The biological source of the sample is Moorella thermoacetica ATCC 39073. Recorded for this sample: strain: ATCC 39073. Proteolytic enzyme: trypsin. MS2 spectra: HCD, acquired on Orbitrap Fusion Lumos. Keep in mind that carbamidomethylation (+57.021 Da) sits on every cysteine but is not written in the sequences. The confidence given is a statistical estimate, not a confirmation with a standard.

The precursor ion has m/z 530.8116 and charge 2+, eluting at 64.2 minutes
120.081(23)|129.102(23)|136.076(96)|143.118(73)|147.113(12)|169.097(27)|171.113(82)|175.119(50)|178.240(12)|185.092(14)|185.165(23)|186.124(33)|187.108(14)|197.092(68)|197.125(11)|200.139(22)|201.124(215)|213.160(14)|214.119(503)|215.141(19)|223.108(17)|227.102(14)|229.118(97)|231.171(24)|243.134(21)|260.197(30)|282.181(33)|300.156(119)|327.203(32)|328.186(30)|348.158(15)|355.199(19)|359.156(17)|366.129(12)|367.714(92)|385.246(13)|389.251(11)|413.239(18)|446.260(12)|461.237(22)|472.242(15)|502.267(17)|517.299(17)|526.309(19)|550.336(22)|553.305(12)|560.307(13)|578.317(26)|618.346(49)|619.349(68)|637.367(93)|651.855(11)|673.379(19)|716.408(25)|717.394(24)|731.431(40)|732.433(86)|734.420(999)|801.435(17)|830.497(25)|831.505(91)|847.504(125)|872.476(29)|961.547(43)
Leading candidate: VNIPSYLVR (0.99)
Mass error: +0.9 ppm; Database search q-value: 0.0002; Order taken from the database: Y6-V8
Ions assigned:
175.119: y1
550.336: y4
637.367: y5
734.420: y6
367.714: y6^2
847.504: y7
961.547: y8
214.119: b2
327.203: b3
716.408: y6-18
717.394: y6-17
197.092: b2-17
186.124: a2
185.092: PS internal
185.165: LV-28 internal
213.160: LV internal
348.158: PSY internal
461.237: IPSY internal
560.307: PSYLV internal
136.076: imm Y